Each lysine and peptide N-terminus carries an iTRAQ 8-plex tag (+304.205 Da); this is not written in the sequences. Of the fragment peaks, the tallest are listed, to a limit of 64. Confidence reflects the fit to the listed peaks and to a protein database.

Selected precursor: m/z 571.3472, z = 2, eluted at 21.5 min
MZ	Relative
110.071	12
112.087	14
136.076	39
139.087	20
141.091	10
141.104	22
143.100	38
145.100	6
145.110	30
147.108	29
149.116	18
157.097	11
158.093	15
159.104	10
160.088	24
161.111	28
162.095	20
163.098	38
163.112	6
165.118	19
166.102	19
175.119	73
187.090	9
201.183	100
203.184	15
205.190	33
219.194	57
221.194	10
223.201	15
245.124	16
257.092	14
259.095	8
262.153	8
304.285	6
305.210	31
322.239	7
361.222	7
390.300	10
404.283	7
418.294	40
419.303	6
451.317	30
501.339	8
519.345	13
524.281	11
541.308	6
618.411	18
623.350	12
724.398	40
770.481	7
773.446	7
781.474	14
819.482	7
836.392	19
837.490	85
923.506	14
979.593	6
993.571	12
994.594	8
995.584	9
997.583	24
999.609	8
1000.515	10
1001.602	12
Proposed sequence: LTVYVSR
Assignment confidence: secure, 99%
Mods: only the fixed ones
Molecular formula: C45[13C]7H88N13[15N]O14
Monoisotopic mass: 1140.6810 Da
Precursor error: -1.0 ppm
Bonds covered: 6 of 6
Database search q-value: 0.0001
Protein: Matrin-3-like (A0A3Q1H114)
Residues: 902-908
Measured neutral mass: 1140.680 Da
Stretches of unproven order: none
Peak annotations: imm(R-NH3) 112.09, imm(Y) 136.08, y1-NH3 158.09, y1 175.12, y2-NH3 245.12, y2 262.15, cleaved tag 305.21, y3 361.22, a1 390.30, b1 418.29, b2-H2O 501.34, b2 519.35, y4 524.28, b3 618.41, y5 623.35, y6 724.40, b4 781.47

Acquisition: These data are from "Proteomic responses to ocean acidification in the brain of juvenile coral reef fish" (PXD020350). Derived from Acanthochromis polyacanthus. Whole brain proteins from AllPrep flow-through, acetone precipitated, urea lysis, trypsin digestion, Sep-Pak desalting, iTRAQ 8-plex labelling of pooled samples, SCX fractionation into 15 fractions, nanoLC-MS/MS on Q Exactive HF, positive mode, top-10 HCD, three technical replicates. Sample conditions: material: whole brain; time: juvenile, 5 weeks old; extract: protein, tryptic peptides, SCX fractionated; mixed channels: control and elevated CO2 (short-term, long-term, inter-generational) for sensitive and tolerant parental phenotypes. Proteolysis was carried out with trypsin. The experiment used Q Exactive HF as its mass spectrometer.